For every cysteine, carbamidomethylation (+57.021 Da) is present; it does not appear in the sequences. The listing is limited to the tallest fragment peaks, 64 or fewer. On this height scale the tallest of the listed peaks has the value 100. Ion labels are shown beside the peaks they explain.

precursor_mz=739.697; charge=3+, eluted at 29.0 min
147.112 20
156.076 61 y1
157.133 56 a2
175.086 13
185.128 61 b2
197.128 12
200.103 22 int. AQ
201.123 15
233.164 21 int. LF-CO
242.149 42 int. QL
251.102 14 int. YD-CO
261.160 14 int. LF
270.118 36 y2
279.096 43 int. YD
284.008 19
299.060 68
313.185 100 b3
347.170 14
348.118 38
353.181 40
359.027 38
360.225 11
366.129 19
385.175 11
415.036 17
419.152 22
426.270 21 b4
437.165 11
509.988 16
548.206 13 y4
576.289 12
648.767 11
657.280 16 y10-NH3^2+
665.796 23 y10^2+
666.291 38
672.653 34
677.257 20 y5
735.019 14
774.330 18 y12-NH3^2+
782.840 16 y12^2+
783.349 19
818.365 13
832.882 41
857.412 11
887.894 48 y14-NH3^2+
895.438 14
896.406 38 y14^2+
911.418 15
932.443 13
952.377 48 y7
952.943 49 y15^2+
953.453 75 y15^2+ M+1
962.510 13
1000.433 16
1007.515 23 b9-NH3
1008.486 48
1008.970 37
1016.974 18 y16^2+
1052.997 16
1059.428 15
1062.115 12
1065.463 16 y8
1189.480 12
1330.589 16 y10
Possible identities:
1. LAQLQVAYHQLFQEYDNH, confident, 99%
Mods: none
Backbone bonds with an ion: 11 of 17
Organism: Homo sapiens

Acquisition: Species: Homo sapiens. HEK293T cells expressing GAG-bait fusions plus VSV-G and tagged VSV-G; released virus-like particles purified by single-step antibody capture; proteins digested and analysed by LC-MS/MS on a Q Exactive. Experimental condition: strain: HEK293T; material: virus-like particles; genotype: GAG-NEMO (IKBKG) bait. The technique used to fragment the peptides was HCD.